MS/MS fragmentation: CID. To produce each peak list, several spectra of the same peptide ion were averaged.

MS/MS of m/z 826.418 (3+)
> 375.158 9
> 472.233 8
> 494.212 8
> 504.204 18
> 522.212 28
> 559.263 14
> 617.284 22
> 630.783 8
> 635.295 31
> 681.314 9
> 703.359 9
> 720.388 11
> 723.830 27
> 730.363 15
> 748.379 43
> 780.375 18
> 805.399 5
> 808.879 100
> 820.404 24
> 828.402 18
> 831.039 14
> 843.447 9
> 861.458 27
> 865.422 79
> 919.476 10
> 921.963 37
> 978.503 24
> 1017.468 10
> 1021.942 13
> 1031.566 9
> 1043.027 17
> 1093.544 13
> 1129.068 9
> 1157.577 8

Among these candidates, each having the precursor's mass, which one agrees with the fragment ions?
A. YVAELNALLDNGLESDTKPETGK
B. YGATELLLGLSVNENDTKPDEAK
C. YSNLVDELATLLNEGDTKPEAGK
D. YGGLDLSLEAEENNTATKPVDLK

The answer is B, YGATELLLGLSVNENDTKPDEAK.

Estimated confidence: near certain
What each peak is: b4-H2O at 375.158, a5 at 494.212, b5-H2O at 504.204, b5 at 522.212, y5 at 559.263, b6-H2O at 617.284, y11²⁺ at 630.783, b6 at 635.295, a7 at 720.388, y13²⁺ at 723.830, b7-H2O at 730.363, b7 at 748.379, y14²⁺ at 780.375, y15²⁺ at 808.879, prec-H2O³⁺ at 820.404, b8-H2O at 843.447, b8 at 861.458, y16²⁺ at 865.422, y17²⁺ at 921.963, y18²⁺ at 978.503, y9 at 1017.468, b10 at 1031.566, y19²⁺ at 1043.027, y20²⁺ at 1093.544, y21²⁺ at 1129.068, y22²⁺ at 1157.577